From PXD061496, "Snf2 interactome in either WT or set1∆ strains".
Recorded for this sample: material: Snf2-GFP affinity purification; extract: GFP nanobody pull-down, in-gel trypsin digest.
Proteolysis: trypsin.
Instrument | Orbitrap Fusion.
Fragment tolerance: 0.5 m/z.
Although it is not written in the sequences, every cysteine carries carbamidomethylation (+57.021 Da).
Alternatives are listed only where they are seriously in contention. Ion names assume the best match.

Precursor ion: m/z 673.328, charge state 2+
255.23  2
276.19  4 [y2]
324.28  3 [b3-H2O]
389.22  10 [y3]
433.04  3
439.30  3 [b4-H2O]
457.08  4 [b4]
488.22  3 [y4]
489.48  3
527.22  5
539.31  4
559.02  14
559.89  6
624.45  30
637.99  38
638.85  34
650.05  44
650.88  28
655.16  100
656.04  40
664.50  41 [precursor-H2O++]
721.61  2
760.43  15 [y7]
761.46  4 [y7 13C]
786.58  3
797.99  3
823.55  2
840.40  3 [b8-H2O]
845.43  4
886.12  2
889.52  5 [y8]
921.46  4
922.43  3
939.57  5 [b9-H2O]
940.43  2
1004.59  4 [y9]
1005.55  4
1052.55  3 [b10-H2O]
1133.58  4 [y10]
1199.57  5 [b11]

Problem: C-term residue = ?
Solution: Lysine, K.

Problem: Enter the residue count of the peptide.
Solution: Number of residues: 12.

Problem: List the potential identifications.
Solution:
#1 (ac)-LGEDEGNTVLEK | 0.99

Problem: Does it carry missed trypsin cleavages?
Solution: Missed cleavages: none.

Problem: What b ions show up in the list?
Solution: b4 and b11.